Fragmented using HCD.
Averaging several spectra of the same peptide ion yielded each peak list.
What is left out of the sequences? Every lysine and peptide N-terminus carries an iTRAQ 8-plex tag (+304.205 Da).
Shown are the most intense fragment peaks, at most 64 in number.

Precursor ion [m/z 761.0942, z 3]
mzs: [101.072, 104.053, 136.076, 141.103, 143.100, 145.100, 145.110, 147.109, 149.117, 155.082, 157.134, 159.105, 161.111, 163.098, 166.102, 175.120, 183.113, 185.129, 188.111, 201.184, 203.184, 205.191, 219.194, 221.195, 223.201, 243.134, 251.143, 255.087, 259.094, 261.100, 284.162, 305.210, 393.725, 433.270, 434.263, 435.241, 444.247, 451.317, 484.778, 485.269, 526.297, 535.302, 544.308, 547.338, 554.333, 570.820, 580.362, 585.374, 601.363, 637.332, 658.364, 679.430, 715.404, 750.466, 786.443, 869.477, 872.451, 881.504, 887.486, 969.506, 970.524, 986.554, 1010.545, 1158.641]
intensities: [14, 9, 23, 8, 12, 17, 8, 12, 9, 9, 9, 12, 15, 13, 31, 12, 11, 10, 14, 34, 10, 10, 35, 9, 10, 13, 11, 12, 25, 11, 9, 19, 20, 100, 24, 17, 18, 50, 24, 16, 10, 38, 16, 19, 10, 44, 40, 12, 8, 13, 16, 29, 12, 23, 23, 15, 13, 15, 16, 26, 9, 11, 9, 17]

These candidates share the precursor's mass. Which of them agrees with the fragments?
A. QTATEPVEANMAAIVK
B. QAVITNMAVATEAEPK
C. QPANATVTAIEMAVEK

C, QPANATVTAIEMAVEK.

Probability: 0.99
Fragment assignments: 451.317 [y1]; 580.362 [y2]; 679.430 [y3]; 750.466 [y4]; 881.504 [y5]; 1010.545 [y6]; 433.270 [b1]; 601.363 [b3]; 715.404 [b4]; 786.443 [b5]; 887.486 [b6]; 986.554 [b7]; 1158.641 [b9]; 869.477 [b6-H2O]; 101.072 [Q immonium]; 104.053 [M immonium]; 305.210 [intact tag]